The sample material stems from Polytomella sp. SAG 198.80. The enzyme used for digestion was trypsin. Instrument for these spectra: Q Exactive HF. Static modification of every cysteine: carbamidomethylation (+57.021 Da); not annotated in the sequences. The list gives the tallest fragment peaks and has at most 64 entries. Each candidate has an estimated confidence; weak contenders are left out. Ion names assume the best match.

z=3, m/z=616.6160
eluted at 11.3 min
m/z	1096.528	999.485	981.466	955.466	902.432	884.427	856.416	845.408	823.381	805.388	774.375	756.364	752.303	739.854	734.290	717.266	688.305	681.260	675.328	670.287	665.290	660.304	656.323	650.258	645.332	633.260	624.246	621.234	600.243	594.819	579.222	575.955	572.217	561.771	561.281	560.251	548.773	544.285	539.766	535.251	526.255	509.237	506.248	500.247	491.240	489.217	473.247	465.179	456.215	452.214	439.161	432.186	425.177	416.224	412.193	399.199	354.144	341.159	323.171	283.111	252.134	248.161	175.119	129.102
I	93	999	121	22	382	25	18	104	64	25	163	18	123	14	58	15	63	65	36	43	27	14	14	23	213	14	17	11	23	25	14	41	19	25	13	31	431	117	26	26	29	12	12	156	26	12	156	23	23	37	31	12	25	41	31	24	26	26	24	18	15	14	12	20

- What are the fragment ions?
  - y1, 175.119
- y4, 416.224
- y5, 473.247
- y6, 544.285
- y7, 645.332
- y7++, 323.171
- y8, 774.375
- y9, 845.408
- y10, 902.432
- y11, 999.485
- y11++, 500.247
- y12++, 548.773
- b3, 439.161
- b6, 624.246
- b7, 681.260
- b8, 752.303
- y4-NH3, 399.199
- y5-NH3, 456.215
- y8-H2O, 756.364
- y10-H2O, 884.427
- y11-H2O, 981.466
- y11-H2O++, 491.240
- y12-H2O++, 539.766
- b4-CH4SO, 432.186
- b8-CH4SO, 688.305
- b8-H2O, 734.290
- a2, 283.111
- int PPG, 252.134
- int PPGAE, 452.214

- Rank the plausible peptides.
  M(ox)YQGGAGAPPGAETAGPGSR
Confidence: very strong

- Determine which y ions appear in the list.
  y1, y4, y5, y6, y7, y8, y9, y10, y11 and y12.

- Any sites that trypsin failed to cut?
  No.

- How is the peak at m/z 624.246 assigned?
  That's b6 at m/z 624.246, in other words the first 6 residues (MYQGGA), charge 1+.